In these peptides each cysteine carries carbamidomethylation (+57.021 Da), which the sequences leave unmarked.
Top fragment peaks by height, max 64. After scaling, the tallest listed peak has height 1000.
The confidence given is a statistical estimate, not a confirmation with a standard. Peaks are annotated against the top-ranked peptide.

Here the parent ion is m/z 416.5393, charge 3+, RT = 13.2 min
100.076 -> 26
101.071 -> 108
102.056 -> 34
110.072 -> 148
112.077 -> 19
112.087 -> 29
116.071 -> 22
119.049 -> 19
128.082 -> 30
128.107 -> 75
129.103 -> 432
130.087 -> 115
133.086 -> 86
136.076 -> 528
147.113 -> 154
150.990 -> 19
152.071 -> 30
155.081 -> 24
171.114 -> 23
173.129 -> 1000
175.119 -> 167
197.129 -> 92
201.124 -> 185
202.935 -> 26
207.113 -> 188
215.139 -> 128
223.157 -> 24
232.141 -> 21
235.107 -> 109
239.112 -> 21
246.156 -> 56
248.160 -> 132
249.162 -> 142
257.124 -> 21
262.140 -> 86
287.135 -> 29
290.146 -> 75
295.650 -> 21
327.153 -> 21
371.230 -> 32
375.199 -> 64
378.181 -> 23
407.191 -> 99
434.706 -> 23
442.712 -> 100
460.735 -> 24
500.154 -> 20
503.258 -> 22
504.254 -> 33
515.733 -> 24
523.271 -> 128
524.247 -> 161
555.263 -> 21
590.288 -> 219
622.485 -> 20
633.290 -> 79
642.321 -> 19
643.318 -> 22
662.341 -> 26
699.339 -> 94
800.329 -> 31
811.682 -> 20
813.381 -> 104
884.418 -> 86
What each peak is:
147.113 y1
248.160 y2
642.321 y5
699.339 y6
813.381 y7
407.191 y7²⁺
884.418 y8
442.712 y8²⁺
524.247 y9²⁺
201.124 b2
129.103 y1-H2O
130.087 y1-NH3
116.071 y2-NH3²⁺
515.733 y9-NH3²⁺
173.129 a2
207.113 int(YA-CO)
235.107 int(YA)
101.071 imm(Q)
102.056 imm(E)
110.072 imm(H)
136.076 imm(Y)
Putative peptide: TVYANGHQETK
Match probability: 99%
Chemical formula: C53H82N16O19
Calculated monoisotopic mass: 1246.5942 Da
Error: +1.5 ppm
Bond coverage: 7 of 10
Protein's organism: Homo sapiens
Neutral mass: 1246.596 Da
Stretches of unproven order: T1-V2, H7-E9

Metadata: organism=Homo sapiens. Sample details: strain: HEK293T; medium: DMEM with 10% fetal calf serum and 2 mM glutamine; method: Q Exactive, HCD, label-free. The peptides result from digestion with trypsin. Fragmentation | HCD.